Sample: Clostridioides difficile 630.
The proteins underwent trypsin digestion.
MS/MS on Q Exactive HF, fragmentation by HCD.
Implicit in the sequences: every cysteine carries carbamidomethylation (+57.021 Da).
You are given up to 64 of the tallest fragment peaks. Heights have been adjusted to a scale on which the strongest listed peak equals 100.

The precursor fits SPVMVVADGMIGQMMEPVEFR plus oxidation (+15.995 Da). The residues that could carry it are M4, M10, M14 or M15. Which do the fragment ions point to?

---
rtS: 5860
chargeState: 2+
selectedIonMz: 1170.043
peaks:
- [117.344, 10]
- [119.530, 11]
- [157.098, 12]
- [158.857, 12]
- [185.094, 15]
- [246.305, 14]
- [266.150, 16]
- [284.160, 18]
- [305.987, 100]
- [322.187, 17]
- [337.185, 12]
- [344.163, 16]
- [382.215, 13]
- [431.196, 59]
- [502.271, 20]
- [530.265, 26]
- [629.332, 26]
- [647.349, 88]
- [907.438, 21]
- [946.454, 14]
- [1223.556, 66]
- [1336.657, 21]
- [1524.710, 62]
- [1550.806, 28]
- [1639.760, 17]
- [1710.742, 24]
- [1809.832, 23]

Ion evidence (b4+ at 431.196, b5+ at 530.265 and y13+ at 1524.710) fits M4, not M10. The signal assigned to b4+ at 431.196, y10+ at 1223.556 and y13+ at 1524.710 is compatible with M4 and not with M14. The evidence from b4+ at 431.196, y10+ at 1223.556 and y13+ at 1524.710 fits M4 and not M15. Localized to M4: SPVM(ox)VVADGMIGQMMEPVEFR.

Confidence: fairly confident
Ion assignments:
647.349  y5+
1223.556  y10+
1524.710  y13+
431.196  b4+
530.265  b5+
629.332  b6+
1809.832  y16+
1336.657  y11+
907.438  y7+
502.271  a5+
284.160  b3+
322.187  y2+
266.150  b3-H2O+
344.163  int(PVM(ox))
185.094  b2+
946.454  y17-NH3++
157.098  a2+